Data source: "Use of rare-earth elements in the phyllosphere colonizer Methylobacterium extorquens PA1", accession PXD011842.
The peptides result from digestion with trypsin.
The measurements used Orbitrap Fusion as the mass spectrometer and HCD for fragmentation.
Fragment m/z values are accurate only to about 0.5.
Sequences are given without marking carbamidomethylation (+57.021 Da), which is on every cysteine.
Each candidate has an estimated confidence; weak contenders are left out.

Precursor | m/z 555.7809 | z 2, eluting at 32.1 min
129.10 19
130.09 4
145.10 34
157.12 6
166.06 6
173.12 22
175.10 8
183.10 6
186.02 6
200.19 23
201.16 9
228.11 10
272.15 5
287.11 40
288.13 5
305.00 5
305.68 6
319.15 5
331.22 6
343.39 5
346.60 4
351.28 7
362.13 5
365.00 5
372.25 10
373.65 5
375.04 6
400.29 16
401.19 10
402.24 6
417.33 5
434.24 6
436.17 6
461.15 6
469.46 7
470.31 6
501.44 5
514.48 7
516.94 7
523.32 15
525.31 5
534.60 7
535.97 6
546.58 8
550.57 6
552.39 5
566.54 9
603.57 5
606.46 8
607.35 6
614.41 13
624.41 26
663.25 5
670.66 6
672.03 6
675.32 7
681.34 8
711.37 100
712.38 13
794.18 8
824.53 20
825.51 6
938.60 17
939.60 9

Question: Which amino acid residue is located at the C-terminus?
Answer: R, arginine.

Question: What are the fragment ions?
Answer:
ion	m/z
a2	145.10
y1-H2O	157.12
b2	173.12
y1	175.10
y2-NH3	272.15
b3	287.11
a4	372.25
b4	400.29
y3	436.17
y4	523.32
y5	624.41
b7	675.32
y6	711.37
y6 isotope	712.38
y7	824.53
y7 isotope	825.51
y8	938.60
y8 isotope	939.60

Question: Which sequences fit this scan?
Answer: TANISTSFNR
Assignment confidence: very high, 99%
Not ruled out: nothing close

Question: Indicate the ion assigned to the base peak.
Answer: At m/z 711.37 the ion is y6, which denotes the last 6 residues (STSFNR), charge 1+.

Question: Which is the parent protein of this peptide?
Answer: MCE family protein (KEC54_04460, A0A1P8QK54), residues 299 to 308.